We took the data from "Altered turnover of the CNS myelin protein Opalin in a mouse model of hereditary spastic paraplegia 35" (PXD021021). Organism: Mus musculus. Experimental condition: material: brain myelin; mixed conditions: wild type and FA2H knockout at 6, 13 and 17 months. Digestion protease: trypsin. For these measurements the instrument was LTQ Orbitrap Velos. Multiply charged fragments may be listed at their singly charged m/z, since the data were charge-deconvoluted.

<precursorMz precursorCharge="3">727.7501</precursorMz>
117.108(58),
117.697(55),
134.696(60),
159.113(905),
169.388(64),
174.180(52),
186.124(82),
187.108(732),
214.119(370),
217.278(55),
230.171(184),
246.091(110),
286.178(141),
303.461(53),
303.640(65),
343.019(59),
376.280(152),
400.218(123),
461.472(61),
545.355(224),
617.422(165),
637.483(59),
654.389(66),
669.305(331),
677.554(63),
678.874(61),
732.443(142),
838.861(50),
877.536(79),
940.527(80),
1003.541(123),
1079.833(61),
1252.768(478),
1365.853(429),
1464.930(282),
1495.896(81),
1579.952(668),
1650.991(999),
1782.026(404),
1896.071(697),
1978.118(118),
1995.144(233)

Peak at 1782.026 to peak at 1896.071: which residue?
The residue mass of asparagine (N) is 114.043, which matches the gap of 114.045.

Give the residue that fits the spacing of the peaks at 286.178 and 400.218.
The peaks are 114.040 apart, matching asparagine (N) with residue mass 114.043.

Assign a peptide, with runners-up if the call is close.
SVVNMADVIYK[TMT6plex]DQLK[TMT6plex] (confidence 0.99)

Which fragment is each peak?
376.280 is y1+, 617.422 is y3+, 732.443 is y4+, 545.355 is y5++, 1252.768 is y6+, 1365.853 is y7+, 1464.930 is y8+, 1579.952 is y9+, 1650.991 is y10+, 1782.026 is y11+, 1896.071 is y12+, 1995.144 is y13+, 187.108 is b2+, 286.178 is b3+, 400.218 is b4+, 1978.118 is y13-NH3+, 159.113 is a2+, 186.124 is internal-VN-CO, 214.119 is internal-VN, 246.091 is internal-NM, 230.171 is whole tag

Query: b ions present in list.
b2, b3 and b4.

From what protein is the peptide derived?
Disintegrin and metalloproteinase domain-containing protein 22 (Adam22, Q9R1V6), residues 266 to 280.

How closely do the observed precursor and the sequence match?
By calculation the m/z is 727.7500, which means an error of +0.2 ppm.

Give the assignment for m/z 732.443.
m/z 732.443 is y4+: the last 4 residues (DQLK), charge 1+.